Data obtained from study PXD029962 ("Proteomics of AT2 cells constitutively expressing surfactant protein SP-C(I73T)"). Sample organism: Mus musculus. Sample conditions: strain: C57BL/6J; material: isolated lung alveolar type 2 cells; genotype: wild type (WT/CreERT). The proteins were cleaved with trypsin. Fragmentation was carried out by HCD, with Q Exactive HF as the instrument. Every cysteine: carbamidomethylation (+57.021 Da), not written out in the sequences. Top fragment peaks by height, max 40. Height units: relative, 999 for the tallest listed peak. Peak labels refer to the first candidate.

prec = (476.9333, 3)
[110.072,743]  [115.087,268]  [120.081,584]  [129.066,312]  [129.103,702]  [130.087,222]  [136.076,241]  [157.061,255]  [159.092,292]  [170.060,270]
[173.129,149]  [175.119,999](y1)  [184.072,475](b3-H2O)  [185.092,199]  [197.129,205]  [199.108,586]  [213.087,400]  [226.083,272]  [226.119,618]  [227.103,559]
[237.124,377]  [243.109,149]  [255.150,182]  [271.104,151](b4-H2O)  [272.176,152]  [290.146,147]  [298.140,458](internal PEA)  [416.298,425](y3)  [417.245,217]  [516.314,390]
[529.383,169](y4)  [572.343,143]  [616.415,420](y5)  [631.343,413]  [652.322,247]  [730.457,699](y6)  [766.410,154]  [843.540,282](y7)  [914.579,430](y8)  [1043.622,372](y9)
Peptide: GGSSPEALNSLLKR (0.99)
PTMs: none; Molecular formula: C60H105N19O21; Theoretical neutral mass: 1427.7732 Da; Backbone bonds with an ion: 8 of 13; Protein's organism: Mus musculus; Measured neutral mass: 1427.778 Da